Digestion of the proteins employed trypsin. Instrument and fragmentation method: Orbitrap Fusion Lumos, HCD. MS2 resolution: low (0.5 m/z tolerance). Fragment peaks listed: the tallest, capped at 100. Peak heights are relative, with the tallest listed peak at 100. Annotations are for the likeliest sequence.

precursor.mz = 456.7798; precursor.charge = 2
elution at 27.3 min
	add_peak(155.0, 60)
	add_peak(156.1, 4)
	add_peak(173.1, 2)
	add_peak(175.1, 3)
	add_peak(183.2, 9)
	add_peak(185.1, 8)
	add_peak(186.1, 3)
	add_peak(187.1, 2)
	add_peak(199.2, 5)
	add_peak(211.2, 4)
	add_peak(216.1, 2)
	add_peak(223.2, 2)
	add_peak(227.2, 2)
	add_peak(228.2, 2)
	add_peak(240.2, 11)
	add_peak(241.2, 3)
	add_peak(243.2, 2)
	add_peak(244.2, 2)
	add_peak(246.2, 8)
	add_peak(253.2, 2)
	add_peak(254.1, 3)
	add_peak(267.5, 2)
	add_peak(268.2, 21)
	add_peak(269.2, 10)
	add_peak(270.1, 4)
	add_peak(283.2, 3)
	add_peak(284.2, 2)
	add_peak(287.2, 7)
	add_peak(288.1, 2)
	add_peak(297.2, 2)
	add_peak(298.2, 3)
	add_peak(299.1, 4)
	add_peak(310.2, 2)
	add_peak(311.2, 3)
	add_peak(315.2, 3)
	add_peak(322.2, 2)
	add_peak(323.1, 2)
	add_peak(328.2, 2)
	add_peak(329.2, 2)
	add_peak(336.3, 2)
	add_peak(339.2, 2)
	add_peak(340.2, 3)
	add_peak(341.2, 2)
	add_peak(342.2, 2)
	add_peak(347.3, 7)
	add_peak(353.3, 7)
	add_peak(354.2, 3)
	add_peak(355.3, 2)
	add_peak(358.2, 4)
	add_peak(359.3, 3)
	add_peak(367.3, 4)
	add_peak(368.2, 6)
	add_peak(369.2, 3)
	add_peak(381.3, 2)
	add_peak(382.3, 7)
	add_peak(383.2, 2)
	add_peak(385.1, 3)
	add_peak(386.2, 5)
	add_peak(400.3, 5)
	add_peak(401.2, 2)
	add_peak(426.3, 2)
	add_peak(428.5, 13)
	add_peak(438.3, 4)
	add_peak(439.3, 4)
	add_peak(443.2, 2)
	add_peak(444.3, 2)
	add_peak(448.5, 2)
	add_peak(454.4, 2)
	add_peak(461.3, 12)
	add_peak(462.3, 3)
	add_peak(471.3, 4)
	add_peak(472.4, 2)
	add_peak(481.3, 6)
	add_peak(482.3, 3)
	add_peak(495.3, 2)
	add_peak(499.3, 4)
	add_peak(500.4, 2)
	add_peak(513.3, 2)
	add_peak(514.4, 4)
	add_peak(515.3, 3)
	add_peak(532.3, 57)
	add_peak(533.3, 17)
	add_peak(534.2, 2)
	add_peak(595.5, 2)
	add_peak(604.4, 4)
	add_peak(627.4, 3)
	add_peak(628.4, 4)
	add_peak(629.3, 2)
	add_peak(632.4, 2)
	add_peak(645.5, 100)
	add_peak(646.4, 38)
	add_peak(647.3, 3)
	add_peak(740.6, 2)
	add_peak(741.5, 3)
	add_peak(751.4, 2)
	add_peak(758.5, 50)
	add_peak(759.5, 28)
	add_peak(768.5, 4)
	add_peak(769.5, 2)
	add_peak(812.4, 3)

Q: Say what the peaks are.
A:
645.5  y(6)+
155.0  b(2)+
532.3  y(5)+
758.5  y(7)+
646.4  y(6)+ 13C
759.5  y(7)+ 13C
268.2  b(3)+
533.3  y(5)+ 13C
428.5  y(8)++
461.3  y(4)+
240.2  a(3)+
246.2  y(2)+
347.3  y(3)+
628.4  y(6)-NH3+
514.4  y(5)-H2O+
627.4  y(6)-H2O+
462.3  y(4)+ 13C
741.5  y(7)-NH3+
381.3  b(4)+
444.3  y(4)-NH3+
629.3  y(6)-NH3+ 13C

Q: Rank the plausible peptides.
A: GPIIANTVK (99%)

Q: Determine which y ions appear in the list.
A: y2, y3, y4, y5, y6, y7 and y8.

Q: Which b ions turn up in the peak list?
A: b2, b3 and b4.

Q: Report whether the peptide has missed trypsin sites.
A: No missed cleavages.